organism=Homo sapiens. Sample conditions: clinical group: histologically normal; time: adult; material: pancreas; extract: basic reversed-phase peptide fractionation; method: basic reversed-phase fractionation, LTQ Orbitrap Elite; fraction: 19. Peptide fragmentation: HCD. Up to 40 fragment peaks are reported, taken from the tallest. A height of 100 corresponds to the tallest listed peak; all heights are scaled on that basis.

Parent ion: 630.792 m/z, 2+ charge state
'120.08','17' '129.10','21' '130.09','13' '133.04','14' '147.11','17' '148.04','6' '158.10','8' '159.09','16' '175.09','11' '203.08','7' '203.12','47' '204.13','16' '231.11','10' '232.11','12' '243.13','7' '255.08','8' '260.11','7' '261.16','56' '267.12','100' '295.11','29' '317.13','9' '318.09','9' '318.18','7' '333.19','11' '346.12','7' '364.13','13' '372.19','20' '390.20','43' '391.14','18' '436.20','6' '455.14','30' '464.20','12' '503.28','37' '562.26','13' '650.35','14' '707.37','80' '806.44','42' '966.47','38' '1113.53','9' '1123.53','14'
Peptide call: M[Oxidation]FC[Carbamidomethyl]VGFLEGGK
Est. probability: 99%
Backbone bonds with an ion: 10 of 10
Precursor neutral mass: 1259.569 Da
Order not fixed by the main ion series: none
Peak annotations:
120.08 immonium F
129.10 y1-H2O
130.09 y1-NH3
133.04 immonium C(cam)
147.11 y1
204.13 y2
231.11 b2-CH4SO
232.11 int C[Carbamidomethyl]V-CO
243.13 int LE
260.11 int C[Carbamidomethyl]V
261.16 y3
267.12 a2
295.11 b2
317.13 int C[Carbamidomethyl]VG
318.18 int GFL
372.19 y4-H2O
390.20 y4
391.14 b3-CH4SO
455.14 b3
464.20 int FC[Carbamidomethyl]VG
503.28 y5
650.35 y6
707.37 y7
806.44 y8
966.47 y9
1113.53 y10